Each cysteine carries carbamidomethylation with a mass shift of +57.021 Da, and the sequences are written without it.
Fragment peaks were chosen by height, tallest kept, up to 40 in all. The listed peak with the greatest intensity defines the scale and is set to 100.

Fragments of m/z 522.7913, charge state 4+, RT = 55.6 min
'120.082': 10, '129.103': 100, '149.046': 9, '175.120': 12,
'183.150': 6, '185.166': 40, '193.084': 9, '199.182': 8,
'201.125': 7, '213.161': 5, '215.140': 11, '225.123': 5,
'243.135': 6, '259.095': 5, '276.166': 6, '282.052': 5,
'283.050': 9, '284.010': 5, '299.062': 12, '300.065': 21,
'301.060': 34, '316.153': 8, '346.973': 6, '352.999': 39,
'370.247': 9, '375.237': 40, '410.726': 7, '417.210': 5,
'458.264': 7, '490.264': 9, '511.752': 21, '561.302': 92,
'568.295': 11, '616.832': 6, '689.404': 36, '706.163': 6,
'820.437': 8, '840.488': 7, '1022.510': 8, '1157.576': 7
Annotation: 175.120 y1+ | 276.166 y2+ | 375.237 y3+ | 490.264 y4+ | 561.302 y5+ | 689.404 y6+ | 820.437 y7+ | 410.726 y7++ | 1022.510 y9+ | 511.752 y9++ | 568.295 y10++ | 213.161 b2+ | 840.488 b7+ | 185.166 a2+ | 201.125 LS internal | 215.140 LE-CO internal | 225.123 LE-H2O internal | 243.135 LE internal | 259.095 EE internal | 316.153 LSD internal | 370.247 LKQ internal
Rank 1: VLKQLEELLSDMKADVTR (confidence 0.99)
Calculated mass: 2087.1296 Da | Precursor error: +3.1 ppm | Order taken from the database: V1-L2, K3-E7, S10-D11

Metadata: Sample: Homo sapiens. Digest: trypsin. Fragmentation type: HCD.